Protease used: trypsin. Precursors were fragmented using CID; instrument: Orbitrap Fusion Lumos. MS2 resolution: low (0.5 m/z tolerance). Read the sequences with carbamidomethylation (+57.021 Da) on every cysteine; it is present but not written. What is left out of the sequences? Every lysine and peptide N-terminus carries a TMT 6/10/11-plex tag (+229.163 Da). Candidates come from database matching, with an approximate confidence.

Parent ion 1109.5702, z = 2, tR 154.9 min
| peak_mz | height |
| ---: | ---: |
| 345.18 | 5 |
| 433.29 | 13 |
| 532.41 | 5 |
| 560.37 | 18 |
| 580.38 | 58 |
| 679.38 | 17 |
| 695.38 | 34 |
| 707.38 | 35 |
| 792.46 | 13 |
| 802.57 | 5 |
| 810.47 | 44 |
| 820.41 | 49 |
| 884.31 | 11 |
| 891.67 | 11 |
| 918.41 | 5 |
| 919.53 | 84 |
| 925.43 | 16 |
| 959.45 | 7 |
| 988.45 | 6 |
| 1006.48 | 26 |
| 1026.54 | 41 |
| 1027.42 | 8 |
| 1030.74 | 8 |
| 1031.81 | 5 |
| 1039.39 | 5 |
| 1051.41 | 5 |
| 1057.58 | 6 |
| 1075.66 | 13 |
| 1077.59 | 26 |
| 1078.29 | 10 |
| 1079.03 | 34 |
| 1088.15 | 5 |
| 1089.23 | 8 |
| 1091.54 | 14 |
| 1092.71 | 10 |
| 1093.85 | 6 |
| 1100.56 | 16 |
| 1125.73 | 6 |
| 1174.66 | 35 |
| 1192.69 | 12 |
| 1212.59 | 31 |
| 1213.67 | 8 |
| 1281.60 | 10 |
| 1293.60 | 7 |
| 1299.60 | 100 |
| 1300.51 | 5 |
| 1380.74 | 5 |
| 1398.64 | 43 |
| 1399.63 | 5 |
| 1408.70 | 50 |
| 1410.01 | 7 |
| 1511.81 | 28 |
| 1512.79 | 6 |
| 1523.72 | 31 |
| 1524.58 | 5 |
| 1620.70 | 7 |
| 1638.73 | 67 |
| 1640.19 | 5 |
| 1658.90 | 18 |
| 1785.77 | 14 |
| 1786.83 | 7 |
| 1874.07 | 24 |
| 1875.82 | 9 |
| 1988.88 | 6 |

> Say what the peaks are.
y10 1299.60 | b6 919.53 | b13 1638.73 | y3 580.38 | b11 1408.70 | b5 820.41 | y5 810.47 | y11 1398.64 | y7 1026.54 | b4 707.38 | b9-18 1174.66 | y4 695.38 | y9 1212.59 | b12 1523.72 | y12 1511.81 | b7 1006.48 | y15 1874.07 | b3 560.37 | y13 1658.90 | a4 679.38 | y6 925.43 | parent-18^2 1100.56 | b14 1785.77 | a5 792.46 | y2 433.29 | b8-18 1075.66 | b9 1192.69 | y10-18 1281.60 | y9 13C 1213.67 | y7 13C 1027.42 | b10 1293.60 | b13-18 1620.70 | b7-18 988.45 | y8 1125.73 | y12 13C 1512.79 | a3 532.41 | b12 13C 1524.58 | y11 13C 1399.63 | b1 345.18 | b5-18 802.57 | y10 13C 1300.51

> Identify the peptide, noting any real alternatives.
DSQFLVSSVTDDDFGK
Estimated confidence: high

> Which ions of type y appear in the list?
y2, y3, y4, y5, y6, y7, y8, y9, y10, y11, y12, y13 and y15.

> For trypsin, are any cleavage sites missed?
No, none.

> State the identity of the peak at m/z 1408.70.
It is b11 at m/z 1408.70: the first 11 residues (DSQFLVSSVTD), charge 1+.

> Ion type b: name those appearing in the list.
b1, b3, b4, b5, b6, b7, b9, b10, b11, b12, b13 and b14.